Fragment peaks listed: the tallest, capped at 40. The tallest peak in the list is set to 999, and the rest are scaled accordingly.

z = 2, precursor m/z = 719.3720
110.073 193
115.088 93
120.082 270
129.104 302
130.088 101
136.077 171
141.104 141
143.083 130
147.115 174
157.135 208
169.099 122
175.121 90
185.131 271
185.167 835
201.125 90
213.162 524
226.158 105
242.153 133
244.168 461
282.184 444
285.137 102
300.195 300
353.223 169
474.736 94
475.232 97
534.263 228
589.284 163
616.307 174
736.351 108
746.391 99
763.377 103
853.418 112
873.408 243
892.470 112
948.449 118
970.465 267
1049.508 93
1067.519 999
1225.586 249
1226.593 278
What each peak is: {"110.07": "imm(H)", "120.08": "imm(F)", "141.10": "int(AP-CO)", "169.10": "int(AP)", "185.17": "a2", "201.13": "int(LS)", "213.16": "b2", "282.18": "b3-H2O", "285.14": "int(HF)", "300.20": "b3", "353.22": "b4-H2O", "534.26": "y9++", "589.28": "y5", "616.31": "int(PPHFH)", "736.35": "y6", "763.38": "int(PPHFHF)", "873.41": "y7", "970.47": "y8", "1049.51": "y9-H2O", "1067.52": "y9", "1225.59": "y11", "1226.59": "y11 isotope"}
Candidates:
1. VLSAPPHFHFGQT: near certain
Formula: C68H96N18O17; Monoisotopic mass: 1436.7201 Da; Mass error: +6.5 ppm; Share of listed intensity explained: 68%; Bonds covered: 7 of 12; Protein: Elongation factor 1-gamma (EEF1G, P26641); Protein's organism: Homo sapiens; Precursor neutral mass: 1436.729 Da; Residues whose order the peaks leave open: V1-L2, H9-T13

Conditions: Origin (species): Homo sapiens. Tandem mass spectra were obtained by HCD.